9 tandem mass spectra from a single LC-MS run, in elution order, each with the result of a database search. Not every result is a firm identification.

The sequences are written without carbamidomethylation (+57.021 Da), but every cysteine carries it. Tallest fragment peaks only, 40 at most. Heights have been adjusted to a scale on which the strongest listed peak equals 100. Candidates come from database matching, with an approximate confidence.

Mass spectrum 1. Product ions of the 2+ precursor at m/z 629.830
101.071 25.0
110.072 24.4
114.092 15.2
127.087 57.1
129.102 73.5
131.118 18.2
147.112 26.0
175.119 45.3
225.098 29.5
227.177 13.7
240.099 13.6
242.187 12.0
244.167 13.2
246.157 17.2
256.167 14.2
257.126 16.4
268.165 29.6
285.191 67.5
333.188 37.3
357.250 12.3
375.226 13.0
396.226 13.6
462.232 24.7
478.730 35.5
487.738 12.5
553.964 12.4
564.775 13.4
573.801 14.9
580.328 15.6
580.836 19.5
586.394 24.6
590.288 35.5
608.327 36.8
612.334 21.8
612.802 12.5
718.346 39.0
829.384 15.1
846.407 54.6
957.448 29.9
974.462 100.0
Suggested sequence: [+43.0058]-LKQQQQESAR [very strong]
Assigned peaks:
101.071 25.0 imm. Q
110.072 24.4 ?
114.092 15.2 ?
127.087 57.1 ?
129.102 73.5 a1
131.118 18.2 ?
147.112 26.0 ?
175.119 45.3 y1
225.098 29.5 ?
227.177 13.7 ?
240.099 13.6 ?
242.187 12.0 ?
244.167 13.2 ?
246.157 17.2 y2
256.167 14.2 ?
257.126 16.4 int QQ
268.165 29.6 b2-NH3
285.191 67.5 b2
333.188 37.3 y3
357.250 12.3 ?
375.226 13.0 ?
396.226 13.6 b3-NH3
462.232 24.7 y4
478.730 35.5 y8-H2O²⁺
487.738 12.5 y8²⁺
553.964 12.4 ?
564.775 13.4 ?
573.801 14.9 ?
580.328 15.6 ?
580.836 19.5 ?
586.394 24.6 ?
590.288 35.5 y5
608.327 36.8 ?
612.334 21.8 ?
612.802 12.5 ?
718.346 39.0 y6
829.384 15.1 y7-NH3
846.407 54.6 y7
957.448 29.9 ?
974.462 100.0 y8

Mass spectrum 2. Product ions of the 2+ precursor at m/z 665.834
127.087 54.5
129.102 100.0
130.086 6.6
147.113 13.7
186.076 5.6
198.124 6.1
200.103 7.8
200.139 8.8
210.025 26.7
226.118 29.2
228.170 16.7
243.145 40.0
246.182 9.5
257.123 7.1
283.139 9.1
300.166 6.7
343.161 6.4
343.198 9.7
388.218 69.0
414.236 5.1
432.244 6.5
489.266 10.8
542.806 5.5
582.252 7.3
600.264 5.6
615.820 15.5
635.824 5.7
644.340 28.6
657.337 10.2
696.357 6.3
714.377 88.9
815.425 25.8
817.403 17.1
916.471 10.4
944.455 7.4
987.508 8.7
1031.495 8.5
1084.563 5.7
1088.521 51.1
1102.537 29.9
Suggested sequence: [+43.0058]-AKGSETPGATPGSK [very strong]
Assigned peaks:
127.087 54.5 ?
129.102 100.0 y1-H2O
130.086 6.6 y1-NH3
147.113 13.7 y1
186.076 5.6 ?
198.124 6.1 ?
200.103 7.8 ?
200.139 8.8 ?
210.025 26.7 ?
226.118 29.2 b2-NH3
228.170 16.7 ?
243.145 40.0 b2
246.182 9.5 ?
257.123 7.1 ?
283.139 9.1 b3-NH3
300.166 6.7 b3
343.161 6.4 int TPGS
343.198 9.7 ?
388.218 69.0 y4
414.236 5.1 ?
432.244 6.5 ?
489.266 10.8 y5
542.806 5.5 ?
582.252 7.3 ?
600.264 5.6 b6-NH3
615.820 15.5 ?
635.824 5.7 ?
644.340 28.6 ?
657.337 10.2 ?
696.357 6.3 ?
714.377 88.9 y8
815.425 25.8 y9
817.403 17.1 ?
916.471 10.4 ?
944.455 7.4 ?
987.508 8.7 ?
1031.495 8.5 y11
1084.563 5.7 ?
1088.521 51.1 y12
1102.537 29.9 ?

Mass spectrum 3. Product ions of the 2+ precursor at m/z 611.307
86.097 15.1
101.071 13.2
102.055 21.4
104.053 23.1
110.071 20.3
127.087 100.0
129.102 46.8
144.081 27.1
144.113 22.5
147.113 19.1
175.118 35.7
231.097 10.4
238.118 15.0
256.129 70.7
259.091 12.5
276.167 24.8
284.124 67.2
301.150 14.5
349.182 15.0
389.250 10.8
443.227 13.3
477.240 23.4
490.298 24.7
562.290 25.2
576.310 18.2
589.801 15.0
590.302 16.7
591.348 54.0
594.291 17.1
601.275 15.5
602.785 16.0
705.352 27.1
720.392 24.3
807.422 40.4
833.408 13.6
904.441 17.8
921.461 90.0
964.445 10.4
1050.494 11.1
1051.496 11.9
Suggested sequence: [+43.0058]-KENSETTLTR [very strong]
Assigned peaks:
86.097 15.1 imm. L/I
101.071 13.2 ?
102.055 21.4 imm. E
104.053 23.1 ?
110.071 20.3 ?
127.087 100.0 ?
129.102 46.8 ?
144.081 27.1 ?
144.113 22.5 a1
147.113 19.1 ?
175.118 35.7 y1
231.097 10.4 int ET
238.118 15.0 ?
256.129 70.7 ?
259.091 12.5 ?
276.167 24.8 y2
284.124 67.2 b2-NH3
301.150 14.5 b2
349.182 15.0 ?
389.250 10.8 y3
443.227 13.3 ?
477.240 23.4 ?
490.298 24.7 y4
562.290 25.2 ?
576.310 18.2 ?
589.801 15.0 ?
590.302 16.7 ?
591.348 54.0 y5
594.291 17.1 ?
601.275 15.5 ?
602.785 16.0 p-NH3²⁺
705.352 27.1 ?
720.392 24.3 y6
807.422 40.4 y7
833.408 13.6 ?
904.441 17.8 y8-NH3
921.461 90.0 y8
964.445 10.4 ?
1050.494 11.1 y9
1051.496 11.9 y9 isotope

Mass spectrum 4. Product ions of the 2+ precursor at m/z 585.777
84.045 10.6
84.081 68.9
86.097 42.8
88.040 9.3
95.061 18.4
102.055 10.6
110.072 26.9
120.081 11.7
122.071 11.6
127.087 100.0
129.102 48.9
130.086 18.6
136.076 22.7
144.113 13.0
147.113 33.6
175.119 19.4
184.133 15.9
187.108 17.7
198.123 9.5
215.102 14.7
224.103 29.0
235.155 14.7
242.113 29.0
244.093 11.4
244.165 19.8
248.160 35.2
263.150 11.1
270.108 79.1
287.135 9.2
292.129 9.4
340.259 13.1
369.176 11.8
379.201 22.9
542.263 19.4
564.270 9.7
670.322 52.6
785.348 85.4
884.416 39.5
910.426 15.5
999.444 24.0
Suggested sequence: [+43.0058]-KDVDGAYMTK [very strong]
Assigned peaks:
84.045 10.6 ?
84.081 68.9 imm. K-NH3
86.097 42.8 ?
88.040 9.3 imm. D
95.061 18.4 ?
102.055 10.6 ?
110.072 26.9 ?
120.081 11.7 ?
122.071 11.6 ?
127.087 100.0 ?
129.102 48.9 y1-H2O
130.086 18.6 y1-NH3
136.076 22.7 imm. Y
144.113 13.0 a1
147.113 33.6 y1
175.119 19.4 ?
184.133 15.9 ?
187.108 17.7 int DV-CO
198.123 9.5 ?
215.102 14.7 int DV
224.103 29.0 ?
235.155 14.7 ?
242.113 29.0 ?
244.093 11.4 int DGA
244.165 19.8 ?
248.160 35.2 y2
263.150 11.1 ?
270.108 79.1 b2-NH3
287.135 9.2 b2
292.129 9.4 int GAY
340.259 13.1 ?
369.176 11.8 b3-NH3
379.201 22.9 y3
542.263 19.4 y4
564.270 9.7 ?
670.322 52.6 y6
785.348 85.4 y7
884.416 39.5 y8
910.426 15.5 ?
999.444 24.0 y9

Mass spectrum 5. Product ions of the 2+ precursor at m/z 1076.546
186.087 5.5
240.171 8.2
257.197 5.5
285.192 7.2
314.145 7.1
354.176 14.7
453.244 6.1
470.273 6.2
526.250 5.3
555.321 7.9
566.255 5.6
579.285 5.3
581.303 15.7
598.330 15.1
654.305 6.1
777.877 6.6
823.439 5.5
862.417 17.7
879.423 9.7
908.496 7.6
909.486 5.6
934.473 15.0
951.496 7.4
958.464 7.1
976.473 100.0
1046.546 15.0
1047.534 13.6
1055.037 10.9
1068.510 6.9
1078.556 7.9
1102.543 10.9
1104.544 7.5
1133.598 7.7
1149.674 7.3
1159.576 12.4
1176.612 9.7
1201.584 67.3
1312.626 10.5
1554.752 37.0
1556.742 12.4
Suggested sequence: [+43.0058]-KIGQQPQQPGAPPQQDYTK [very strong]
Assigned peaks:
186.087 5.5 int GQ
240.171 8.2 ?
257.197 5.5 a2
285.192 7.2 b2
314.145 7.1 int GQQ
354.176 14.7 int QQP
453.244 6.1 b4-NH3
470.273 6.2 b4
526.250 5.3 y4
555.321 7.9 ?
566.255 5.6 int PPQQD
579.285 5.3 int PQQPGA
581.303 15.7 b5-NH3
598.330 15.1 b5
654.305 6.1 y5
777.877 6.6 y14²⁺
823.439 5.5 b7
862.417 17.7 ?
879.423 9.7 y7
908.496 7.6 ?
909.486 5.6 ?
934.473 15.0 b8-NH3
951.496 7.4 b8
958.464 7.1 y8-H2O
976.473 100.0 y8
1046.546 15.0 ?
1047.534 13.6 ?
1055.037 10.9 ?
1068.510 6.9 ?
1078.556 7.9 ?
1102.543 10.9 ?
1104.544 7.5 ?
1133.598 7.7 ?
1149.674 7.3 ?
1159.576 12.4 b11-NH3
1176.612 9.7 b11
1201.584 67.3 y11
1312.626 10.5 y12-NH3
1554.752 37.0 y14
1556.742 12.4 ?

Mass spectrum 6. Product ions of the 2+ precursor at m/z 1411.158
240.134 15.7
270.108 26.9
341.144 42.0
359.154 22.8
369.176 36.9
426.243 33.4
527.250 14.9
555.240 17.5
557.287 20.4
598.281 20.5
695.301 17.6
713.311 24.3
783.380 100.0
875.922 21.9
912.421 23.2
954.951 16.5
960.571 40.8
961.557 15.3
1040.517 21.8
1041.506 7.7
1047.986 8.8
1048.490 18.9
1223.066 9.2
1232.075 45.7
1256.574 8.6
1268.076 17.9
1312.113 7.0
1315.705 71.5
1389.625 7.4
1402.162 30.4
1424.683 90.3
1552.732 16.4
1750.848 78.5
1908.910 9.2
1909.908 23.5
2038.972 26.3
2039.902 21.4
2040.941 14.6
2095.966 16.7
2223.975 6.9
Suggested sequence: [+42.0106]-SASAPAAEGEGTPTQPASEKEPEMPGPR [very strong]
Assigned peaks:
240.134 15.7 int APA
270.108 26.9 b3-H2O
341.144 42.0 b4-H2O
359.154 22.8 b4
369.176 36.9 int PAAE
426.243 33.4 y4
527.250 14.9 b6
555.240 17.5 int PAAEGE
557.287 20.4 y5
598.281 20.5 b7
695.301 17.6 ?
713.311 24.3 ?
783.380 100.0 y7
875.922 21.9 y16²⁺
912.421 23.2 y8
954.951 16.5 y18²⁺
960.571 40.8 ?
961.557 15.3 ?
1040.517 21.8 y9
1041.506 7.7 ?
1047.986 8.8 y20²⁺
1048.490 18.9 y20²⁺ isotope
1223.066 9.2 y24-H2O²⁺
1232.075 45.7 y24²⁺
1256.574 8.6 y11
1268.076 17.9 ?
1312.113 7.0 ?
1315.705 71.5 ?
1389.625 7.4 ?
1402.162 30.4 p-H2O²⁺
1424.683 90.3 y13
1552.732 16.4 y14
1750.848 78.5 y16
1908.910 9.2 y18
1909.908 23.5 ?
2038.972 26.3 ?
2039.902 21.4 ?
2040.941 14.6 ?
2095.966 16.7 ?
2223.975 6.9 y21

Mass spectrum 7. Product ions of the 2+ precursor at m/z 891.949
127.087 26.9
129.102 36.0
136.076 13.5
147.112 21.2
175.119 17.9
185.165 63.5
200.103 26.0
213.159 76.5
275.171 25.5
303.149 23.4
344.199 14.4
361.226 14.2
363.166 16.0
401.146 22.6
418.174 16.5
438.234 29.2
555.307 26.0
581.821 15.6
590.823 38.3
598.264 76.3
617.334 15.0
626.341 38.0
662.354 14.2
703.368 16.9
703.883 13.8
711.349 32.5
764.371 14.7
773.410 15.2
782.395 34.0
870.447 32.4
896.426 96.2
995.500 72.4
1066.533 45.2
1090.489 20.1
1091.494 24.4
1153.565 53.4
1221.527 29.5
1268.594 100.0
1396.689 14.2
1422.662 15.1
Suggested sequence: [+43.0058]-LVMKDSAVNAICYGAK [strong]; LVMK[+43.0058]DSAVNAICYGAK [very weak]
Assigned peaks under the best match:
127.087 26.9 ?
129.102 36.0 a1
136.076 13.5 imm. Y
147.112 21.2 y1
175.119 17.9 ?
185.165 63.5 ?
200.103 26.0 ?
213.159 76.5 ?
275.171 25.5 y3
303.149 23.4 ?
344.199 14.4 ?
361.226 14.2 ?
363.166 16.0 ?
401.146 22.6 ?
418.174 16.5 ?
438.234 29.2 y4
555.307 26.0 ?
581.821 15.6 ?
590.823 38.3 ?
598.264 76.3 y5
617.334 15.0 ?
626.341 38.0 ?
662.354 14.2 ?
703.368 16.9 ?
703.883 13.8 ?
711.349 32.5 y6
764.371 14.7 y14²⁺
773.410 15.2 ?
782.395 34.0 ?
870.447 32.4 ?
896.426 96.2 y8
995.500 72.4 y9
1066.533 45.2 y10
1090.489 20.1 ?
1091.494 24.4 ?
1153.565 53.4 y11
1221.527 29.5 ?
1268.594 100.0 y12
1396.689 14.2 y13
1422.662 15.1 ?

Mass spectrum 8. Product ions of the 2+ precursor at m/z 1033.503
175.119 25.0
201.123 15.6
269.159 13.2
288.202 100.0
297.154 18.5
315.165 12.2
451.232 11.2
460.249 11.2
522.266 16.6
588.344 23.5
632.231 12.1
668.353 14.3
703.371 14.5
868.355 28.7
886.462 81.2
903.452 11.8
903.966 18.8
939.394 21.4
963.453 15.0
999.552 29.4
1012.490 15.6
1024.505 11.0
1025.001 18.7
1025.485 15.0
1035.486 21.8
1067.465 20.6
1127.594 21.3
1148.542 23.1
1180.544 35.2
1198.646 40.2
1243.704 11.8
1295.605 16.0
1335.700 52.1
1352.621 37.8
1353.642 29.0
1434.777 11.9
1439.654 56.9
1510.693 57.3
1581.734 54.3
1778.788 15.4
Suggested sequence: [+42.0106]-GGTVKAASGFNAMEDAQTLR [weak]; GGTVK[+42.0106]AASGFNAMEDAQTLR [weak]
Assigned peaks under the best match:
175.119 25.0 y1
201.123 15.6 int TV
269.159 13.2 ?
288.202 100.0 y2
297.154 18.5 ?
315.165 12.2 ?
451.232 11.2 ?
460.249 11.2 ?
522.266 16.6 ?
588.344 23.5 y5
632.231 12.1 ?
668.353 14.3 ?
703.371 14.5 y6
868.355 28.7 ?
886.462 81.2 ?
903.452 11.8 ?
903.966 18.8 ?
939.394 21.4 ?
963.453 15.0 y8
999.552 29.4 ?
1012.490 15.6 ?
1024.505 11.0 ?
1025.001 18.7 ?
1025.485 15.0 ?
1035.486 21.8 ?
1067.465 20.6 ?
1127.594 21.3 ?
1148.542 23.1 y10
1180.544 35.2 ?
1198.646 40.2 ?
1243.704 11.8 ?
1295.605 16.0 y11
1335.700 52.1 ?
1352.621 37.8 y12
1353.642 29.0 ?
1434.777 11.9 ?
1439.654 56.9 y13
1510.693 57.3 y14
1581.734 54.3 y15
1778.788 15.4 b18
Probably mixed in: MEGGGAEVHAQLPSLEGDLR/2 at m/z 1033.50, with 460.249 (y4); 632.231 (b7); 868.355 (b9); 886.462 (y8); 939.394 (b10); 1180.544 (b12); 1198.646 (y11); 1335.700 (y12)

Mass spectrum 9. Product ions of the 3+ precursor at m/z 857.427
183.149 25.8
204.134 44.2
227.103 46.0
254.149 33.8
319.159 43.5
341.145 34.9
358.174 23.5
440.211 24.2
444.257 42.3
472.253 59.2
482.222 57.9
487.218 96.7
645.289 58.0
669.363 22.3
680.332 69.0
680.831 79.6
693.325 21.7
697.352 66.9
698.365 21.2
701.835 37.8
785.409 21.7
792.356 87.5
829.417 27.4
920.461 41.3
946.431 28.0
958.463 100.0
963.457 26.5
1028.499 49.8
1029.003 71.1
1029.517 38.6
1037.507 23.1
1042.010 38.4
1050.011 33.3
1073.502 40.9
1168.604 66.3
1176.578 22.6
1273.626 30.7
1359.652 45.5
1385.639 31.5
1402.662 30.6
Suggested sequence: GPVFAPPYEPLPENVK[+43.0058]FYYDGK [very strong]
Assigned peaks:
183.149 25.8 ?
204.134 44.2 y2
227.103 46.0 int EP
254.149 33.8 b3
319.159 43.5 y3
341.145 34.9 int PEN
358.174 23.5 int PPY
440.211 24.2 int PENV
444.257 42.3 a5
472.253 59.2 b5
482.222 57.9 y4
487.218 96.7 int PPYE
645.289 58.0 y5
669.363 22.3 ?
680.332 69.0 ?
680.831 79.6 ?
693.325 21.7 y11-NH3²⁺
697.352 66.9 int PPYEPL
698.365 21.2 ?
701.835 37.8 y11²⁺
785.409 21.7 ?
792.356 87.5 y6
829.417 27.4 b8
920.461 41.3 ?
946.431 28.0 y7-NH3
958.463 100.0 b9
963.457 26.5 y7
1028.499 49.8 ?
1029.003 71.1 ?
1029.517 38.6 ?
1037.507 23.1 b10-H2O
1042.010 38.4 ?
1050.011 33.3 y17²⁺
1073.502 40.9 ?
1168.604 66.3 b11
1176.578 22.6 y9
1273.626 30.7 ?
1359.652 45.5 ?
1385.639 31.5 y11-NH3
1402.662 30.6 y11

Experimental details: The material is from Homo sapiens. Sample conditions: strain: LoVo. Protein digestion was performed with trypsin. Fragmentation was carried out by HCD.